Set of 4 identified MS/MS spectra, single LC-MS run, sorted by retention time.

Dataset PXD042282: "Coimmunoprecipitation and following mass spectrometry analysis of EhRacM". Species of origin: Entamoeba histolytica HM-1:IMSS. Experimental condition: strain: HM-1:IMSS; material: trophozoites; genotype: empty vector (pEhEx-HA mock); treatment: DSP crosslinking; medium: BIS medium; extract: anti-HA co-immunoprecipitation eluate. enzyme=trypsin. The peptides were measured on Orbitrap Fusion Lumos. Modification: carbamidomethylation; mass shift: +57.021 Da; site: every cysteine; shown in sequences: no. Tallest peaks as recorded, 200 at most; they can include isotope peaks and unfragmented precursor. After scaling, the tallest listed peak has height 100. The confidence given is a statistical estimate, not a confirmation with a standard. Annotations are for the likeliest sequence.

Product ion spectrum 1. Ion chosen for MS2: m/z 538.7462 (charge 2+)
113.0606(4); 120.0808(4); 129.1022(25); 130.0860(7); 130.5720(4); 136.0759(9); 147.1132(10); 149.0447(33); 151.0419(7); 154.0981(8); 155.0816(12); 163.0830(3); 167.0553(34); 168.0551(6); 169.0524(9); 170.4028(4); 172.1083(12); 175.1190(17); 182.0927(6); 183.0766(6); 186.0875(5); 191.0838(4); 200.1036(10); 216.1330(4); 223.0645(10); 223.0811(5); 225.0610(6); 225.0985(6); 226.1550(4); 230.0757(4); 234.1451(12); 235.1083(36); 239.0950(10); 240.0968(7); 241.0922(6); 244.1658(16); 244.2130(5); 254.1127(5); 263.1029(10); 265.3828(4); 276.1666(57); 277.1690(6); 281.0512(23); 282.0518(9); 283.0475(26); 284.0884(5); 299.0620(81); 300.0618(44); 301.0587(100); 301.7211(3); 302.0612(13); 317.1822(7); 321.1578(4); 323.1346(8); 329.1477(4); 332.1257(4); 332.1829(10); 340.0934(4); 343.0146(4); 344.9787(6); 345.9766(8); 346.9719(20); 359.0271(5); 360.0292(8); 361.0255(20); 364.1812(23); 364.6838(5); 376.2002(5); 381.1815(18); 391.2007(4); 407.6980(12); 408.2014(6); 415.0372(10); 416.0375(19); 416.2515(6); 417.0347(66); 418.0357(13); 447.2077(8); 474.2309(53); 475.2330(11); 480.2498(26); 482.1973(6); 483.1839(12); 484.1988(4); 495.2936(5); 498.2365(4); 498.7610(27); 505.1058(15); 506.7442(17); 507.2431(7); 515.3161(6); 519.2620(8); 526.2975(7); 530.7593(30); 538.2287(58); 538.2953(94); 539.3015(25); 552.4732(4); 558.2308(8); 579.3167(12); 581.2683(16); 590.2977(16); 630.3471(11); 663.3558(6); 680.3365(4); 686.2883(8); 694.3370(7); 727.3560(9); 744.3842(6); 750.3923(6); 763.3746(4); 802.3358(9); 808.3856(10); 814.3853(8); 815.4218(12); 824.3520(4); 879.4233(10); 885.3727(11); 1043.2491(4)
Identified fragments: y1 147.1132, y2 244.1658, y3 391.2007, y4 519.2620, y5 590.2977, y6 727.3560, y6++ 364.1812, y7 814.3853, y7++ 407.6980, b2 263.1029, b5 558.2308, b6 686.2883, y1-H2O 129.1022, y1-NH3 130.0860, y2-H2O 226.1550, y5-CH4SO 526.2975, y6-CH4SO 663.3558, y6-CH4SO++ 332.1829, y7-CH4SO 750.3923, b3-H2O 332.1257, a2 235.1083, precursor-CH4SO++ 506.7442, imm(F) 120.0808, y6++ isotope 364.6838, y7++ isotope 408.2014, precursor-CH4SO++ isotope 507.2431
Peptide call: DFSHAQM[Oxidation]PK (90%)
Chemical formula: C46H69N13O15S
Calculated monoisotopic mass: 1075.4757 Da
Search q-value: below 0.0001
Protein: T-complex protein 1 subunit epsilon (EHI_155450, C4LW96)
Taxon: Entamoeba histolytica

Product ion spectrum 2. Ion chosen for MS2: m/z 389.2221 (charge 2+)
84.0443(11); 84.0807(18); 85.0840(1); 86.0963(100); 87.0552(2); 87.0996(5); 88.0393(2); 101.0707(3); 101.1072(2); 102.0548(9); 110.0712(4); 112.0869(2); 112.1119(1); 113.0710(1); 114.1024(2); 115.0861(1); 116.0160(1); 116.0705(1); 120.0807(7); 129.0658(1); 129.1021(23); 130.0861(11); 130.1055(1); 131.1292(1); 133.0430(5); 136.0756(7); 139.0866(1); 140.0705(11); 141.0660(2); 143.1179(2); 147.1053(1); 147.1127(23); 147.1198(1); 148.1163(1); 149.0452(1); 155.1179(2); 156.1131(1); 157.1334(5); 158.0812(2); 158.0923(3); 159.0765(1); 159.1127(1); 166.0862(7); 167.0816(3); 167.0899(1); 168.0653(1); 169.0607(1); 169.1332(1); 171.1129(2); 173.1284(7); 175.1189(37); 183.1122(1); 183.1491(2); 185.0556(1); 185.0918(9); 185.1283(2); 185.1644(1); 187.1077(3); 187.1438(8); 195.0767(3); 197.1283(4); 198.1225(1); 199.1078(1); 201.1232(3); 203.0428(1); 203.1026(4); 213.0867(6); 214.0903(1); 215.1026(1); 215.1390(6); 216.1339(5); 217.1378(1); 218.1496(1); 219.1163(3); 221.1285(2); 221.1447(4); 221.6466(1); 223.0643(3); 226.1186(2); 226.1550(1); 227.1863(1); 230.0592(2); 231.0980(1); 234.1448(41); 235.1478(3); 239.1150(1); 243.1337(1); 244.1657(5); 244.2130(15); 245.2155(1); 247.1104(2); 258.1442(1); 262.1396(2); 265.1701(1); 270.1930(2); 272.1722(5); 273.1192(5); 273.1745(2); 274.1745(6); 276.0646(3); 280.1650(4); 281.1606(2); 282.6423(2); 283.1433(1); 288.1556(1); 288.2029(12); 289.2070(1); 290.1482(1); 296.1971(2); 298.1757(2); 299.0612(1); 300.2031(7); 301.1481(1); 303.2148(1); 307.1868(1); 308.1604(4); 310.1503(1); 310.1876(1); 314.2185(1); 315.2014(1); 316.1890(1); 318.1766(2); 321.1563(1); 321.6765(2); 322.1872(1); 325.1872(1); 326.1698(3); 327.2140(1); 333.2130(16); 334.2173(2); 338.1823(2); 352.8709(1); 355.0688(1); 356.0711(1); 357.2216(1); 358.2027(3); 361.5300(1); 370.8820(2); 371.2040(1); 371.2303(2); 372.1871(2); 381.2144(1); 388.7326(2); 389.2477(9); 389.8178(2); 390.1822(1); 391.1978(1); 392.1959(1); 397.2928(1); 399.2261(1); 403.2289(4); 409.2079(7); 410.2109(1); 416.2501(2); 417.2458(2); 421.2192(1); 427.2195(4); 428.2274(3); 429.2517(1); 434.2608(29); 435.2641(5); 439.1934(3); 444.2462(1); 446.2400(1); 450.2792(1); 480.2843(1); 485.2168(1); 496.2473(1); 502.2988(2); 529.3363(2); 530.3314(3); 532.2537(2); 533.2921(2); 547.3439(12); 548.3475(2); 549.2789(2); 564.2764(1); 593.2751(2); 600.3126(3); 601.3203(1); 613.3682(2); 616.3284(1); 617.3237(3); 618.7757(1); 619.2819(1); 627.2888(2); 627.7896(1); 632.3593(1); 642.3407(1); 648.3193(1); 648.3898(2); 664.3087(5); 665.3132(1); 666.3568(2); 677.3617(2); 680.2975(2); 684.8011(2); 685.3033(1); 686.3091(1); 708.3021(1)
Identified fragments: y1 147.1127, y2 234.1448, y3 333.2130, y4 434.2608, y5 547.3439, y5++ 274.1745, y6 648.3898, b2 231.0980, y1-H2O 129.1021, y1-NH3 130.0861, y2-H2O 216.1339, y3-H2O 315.2014, y4-H2O 416.2501, y5-H2O 529.3363, y5-H2O++ 265.1701, b2-H2O 213.0867, b3-H2O 326.1698, b4-H2O 427.2195, a1 102.0548, a2 203.1026, a3 316.1890, internal VS-CO 159.1127, internal TV-CO 173.1284, internal TV-H2O 183.1122, internal VS 187.1077, internal TL-CO 187.1438, internal TL-H2O 197.1283, internal TV 201.1232, internal TL 215.1390, internal TVS 288.1556, imm(E-H2O) 84.0443, imm(K-NH3) 84.0807, imm(L/I) 86.0963, imm(K) 101.1072, imm(K-NH3) isotope 85.0840, imm(L/I) isotope 87.0996, y1-H2O isotope 130.1055, y1 isotope 148.1163, b2-H2O isotope 214.0903, y2-H2O isotope 217.1378, y2 isotope 235.1478, y3 isotope 334.2173, y4 isotope 435.2641, y5 isotope 548.3475
Peptide call: ETLTVSK (99%)
Chemical formula: C33H60N8O13
Calculated monoisotopic mass: 776.4280 Da
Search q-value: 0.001
Protein: Uncharacterized protein (EHI_194240, C4LZT8)
Taxon: Entamoeba histolytica

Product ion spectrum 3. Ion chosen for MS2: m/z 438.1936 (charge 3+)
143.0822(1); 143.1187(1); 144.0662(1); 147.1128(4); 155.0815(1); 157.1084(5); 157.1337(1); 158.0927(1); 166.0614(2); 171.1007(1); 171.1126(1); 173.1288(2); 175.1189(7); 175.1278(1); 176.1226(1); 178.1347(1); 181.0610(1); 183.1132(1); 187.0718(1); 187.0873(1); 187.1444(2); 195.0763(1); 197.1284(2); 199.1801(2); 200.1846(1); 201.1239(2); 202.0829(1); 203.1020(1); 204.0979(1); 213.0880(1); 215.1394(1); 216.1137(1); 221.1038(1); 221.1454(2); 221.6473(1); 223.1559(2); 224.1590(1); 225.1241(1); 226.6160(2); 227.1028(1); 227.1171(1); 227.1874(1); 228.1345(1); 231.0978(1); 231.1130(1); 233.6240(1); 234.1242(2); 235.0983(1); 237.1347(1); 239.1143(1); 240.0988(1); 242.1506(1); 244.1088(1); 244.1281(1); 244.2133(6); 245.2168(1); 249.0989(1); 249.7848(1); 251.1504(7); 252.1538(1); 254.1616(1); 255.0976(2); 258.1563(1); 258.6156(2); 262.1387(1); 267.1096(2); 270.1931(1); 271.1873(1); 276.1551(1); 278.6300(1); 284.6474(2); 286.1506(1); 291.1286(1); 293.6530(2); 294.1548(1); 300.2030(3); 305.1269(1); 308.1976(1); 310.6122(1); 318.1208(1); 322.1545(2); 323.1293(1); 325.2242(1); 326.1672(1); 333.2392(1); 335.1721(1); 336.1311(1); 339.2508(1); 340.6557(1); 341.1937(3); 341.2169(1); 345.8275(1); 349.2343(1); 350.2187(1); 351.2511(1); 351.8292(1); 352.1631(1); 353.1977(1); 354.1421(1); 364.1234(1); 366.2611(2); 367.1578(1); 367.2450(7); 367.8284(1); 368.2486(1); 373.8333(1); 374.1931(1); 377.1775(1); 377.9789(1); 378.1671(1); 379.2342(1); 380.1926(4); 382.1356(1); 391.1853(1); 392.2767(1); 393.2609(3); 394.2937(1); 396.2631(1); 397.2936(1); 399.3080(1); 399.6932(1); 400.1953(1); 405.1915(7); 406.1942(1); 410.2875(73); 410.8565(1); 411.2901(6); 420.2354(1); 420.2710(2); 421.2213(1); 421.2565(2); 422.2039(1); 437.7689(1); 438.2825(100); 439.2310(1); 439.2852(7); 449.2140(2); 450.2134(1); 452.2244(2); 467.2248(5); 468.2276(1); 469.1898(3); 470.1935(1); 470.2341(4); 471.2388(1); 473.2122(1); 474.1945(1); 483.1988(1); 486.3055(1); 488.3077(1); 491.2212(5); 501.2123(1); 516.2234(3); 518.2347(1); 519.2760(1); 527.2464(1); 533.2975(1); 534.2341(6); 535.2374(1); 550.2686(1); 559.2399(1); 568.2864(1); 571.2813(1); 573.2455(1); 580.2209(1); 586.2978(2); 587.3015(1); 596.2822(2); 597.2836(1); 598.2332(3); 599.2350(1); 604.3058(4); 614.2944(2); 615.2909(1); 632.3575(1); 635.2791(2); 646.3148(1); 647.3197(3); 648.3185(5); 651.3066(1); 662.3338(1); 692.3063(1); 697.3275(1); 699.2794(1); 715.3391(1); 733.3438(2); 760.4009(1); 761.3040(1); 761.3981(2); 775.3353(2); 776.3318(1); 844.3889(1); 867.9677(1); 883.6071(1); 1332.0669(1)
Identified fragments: y1 175.1189, y2 322.1545, y3 469.1898, y3++ 235.0983, y4 598.2332, y5 699.2794, b2 251.1504, b3 380.1926, b4 467.2248, b5 614.2944, b6 715.3391, b7 844.3889, y1-H2O 157.1084, y1-NH3 158.0927, y2-CH4SO 258.1563, y2-NH3 305.1269, y3-CH4SO 405.1915, y4-CH4SO 534.2341, y4-H2O 580.2209, y5-CH4SO 635.2791, b4-H2O 449.2140, b5-H2O 596.2822, b6-H2O 697.3275, a2 223.1559, a4 439.2310, a5 586.2978, y1 isotope 176.1226, a2 isotope 224.1590, b2 isotope 252.1538, y3-CH4SO isotope 406.1942, b4-H2O isotope 450.2134, b4 isotope 468.2276, y3 isotope 470.1935, y4-CH4SO isotope 535.2374, a5 isotope 587.3015, b5-H2O isotope 597.2836, y4 isotope 599.2350
Peptide call: LHESFTEM[Oxidation]M[Oxidation]R (99%)
Chemical formula: C54H85N15O19S2
Calculated monoisotopic mass: 1311.5588 Da
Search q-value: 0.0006
Protein: Ral GTPase-activating protein subunit alpha/beta N-terminal domain-containing protein (EHI_170170, C4M1D9)
Taxon: Entamoeba histolytica

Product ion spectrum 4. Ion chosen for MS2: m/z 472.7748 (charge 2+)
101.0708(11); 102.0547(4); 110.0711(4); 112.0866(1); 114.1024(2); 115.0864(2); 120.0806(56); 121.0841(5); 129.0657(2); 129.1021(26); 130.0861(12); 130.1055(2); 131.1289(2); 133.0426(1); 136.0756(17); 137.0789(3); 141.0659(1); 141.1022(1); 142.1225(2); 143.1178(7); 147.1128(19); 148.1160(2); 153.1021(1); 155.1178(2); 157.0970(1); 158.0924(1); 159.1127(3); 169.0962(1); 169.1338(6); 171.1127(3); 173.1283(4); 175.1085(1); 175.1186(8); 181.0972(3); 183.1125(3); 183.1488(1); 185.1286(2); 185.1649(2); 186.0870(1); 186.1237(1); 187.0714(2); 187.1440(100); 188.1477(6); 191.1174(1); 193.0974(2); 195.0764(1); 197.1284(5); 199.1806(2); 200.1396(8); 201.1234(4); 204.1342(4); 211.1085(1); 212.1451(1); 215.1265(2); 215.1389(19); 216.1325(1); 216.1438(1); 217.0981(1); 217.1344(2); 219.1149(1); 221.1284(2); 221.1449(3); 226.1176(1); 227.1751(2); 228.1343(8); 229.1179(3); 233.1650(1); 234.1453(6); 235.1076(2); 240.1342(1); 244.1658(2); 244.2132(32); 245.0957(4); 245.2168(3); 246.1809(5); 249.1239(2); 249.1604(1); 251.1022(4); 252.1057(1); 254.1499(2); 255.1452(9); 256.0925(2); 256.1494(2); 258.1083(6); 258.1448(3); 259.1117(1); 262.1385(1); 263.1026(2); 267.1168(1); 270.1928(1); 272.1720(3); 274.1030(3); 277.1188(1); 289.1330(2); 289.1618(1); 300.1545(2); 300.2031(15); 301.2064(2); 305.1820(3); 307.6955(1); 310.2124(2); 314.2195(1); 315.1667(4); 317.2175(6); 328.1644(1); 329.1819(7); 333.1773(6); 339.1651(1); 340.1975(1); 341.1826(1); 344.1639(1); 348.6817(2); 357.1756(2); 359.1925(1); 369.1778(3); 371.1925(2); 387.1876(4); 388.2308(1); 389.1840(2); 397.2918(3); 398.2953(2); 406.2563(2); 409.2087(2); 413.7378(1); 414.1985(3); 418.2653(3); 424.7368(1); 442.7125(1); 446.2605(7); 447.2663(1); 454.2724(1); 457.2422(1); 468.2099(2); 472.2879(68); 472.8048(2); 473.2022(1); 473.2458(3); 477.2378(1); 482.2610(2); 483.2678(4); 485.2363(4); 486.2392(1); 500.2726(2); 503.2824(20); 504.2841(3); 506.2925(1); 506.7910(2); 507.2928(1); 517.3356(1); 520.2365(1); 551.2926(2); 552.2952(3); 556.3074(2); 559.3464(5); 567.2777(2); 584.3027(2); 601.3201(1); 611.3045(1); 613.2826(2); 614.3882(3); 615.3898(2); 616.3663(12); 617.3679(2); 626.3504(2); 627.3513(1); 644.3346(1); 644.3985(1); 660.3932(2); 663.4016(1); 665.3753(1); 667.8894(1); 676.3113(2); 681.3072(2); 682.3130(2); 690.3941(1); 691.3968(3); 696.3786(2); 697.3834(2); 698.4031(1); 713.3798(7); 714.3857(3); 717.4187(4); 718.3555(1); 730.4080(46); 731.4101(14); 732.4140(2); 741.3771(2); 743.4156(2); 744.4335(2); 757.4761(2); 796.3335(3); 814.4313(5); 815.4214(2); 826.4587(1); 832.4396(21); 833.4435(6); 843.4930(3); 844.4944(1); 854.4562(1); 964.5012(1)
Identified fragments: y1 147.1128, y2 246.1809, y3 317.2175, y4 446.2605, y5 503.2824, y6 616.3663, y7 730.4080, y8 843.4930, b2 215.1389, b3 329.1819, y1-H2O 129.1021, y1-NH3 130.0861, y7-NH3 713.3798, y8-NH3 826.4587, y8-NH3++ 413.7378, b2-H2O 197.1284, b5-NH3 482.2610, b6-NH3 611.3045, a2 187.1440, internal GEA 258.1083, internal IGE 300.1545, internal GEAV 357.1756, internal IGEA 371.1925, internal NIGE 414.1985, imm(E) 102.0547, y1-H2O isotope 130.1055, y1 isotope 148.1160, a2 isotope 188.1477, b2 isotope 216.1438, internal GEA isotope 259.1117, y4 isotope 447.2663, y5 isotope 504.2841, y6 isotope 617.3679, y7-NH3 isotope 714.3857, y7 isotope 731.4101, y7 2nd isotope 732.4140, y8 isotope 844.4944
Peptide call: TLNIGEAVK (99%)
Chemical formula: C41H73N11O14
Calculated monoisotopic mass: 943.5338 Da
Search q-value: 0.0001
Protein: RhoGAP domain containing protein (EHI_182930, C4LV70)
Taxon: Entamoeba histolytica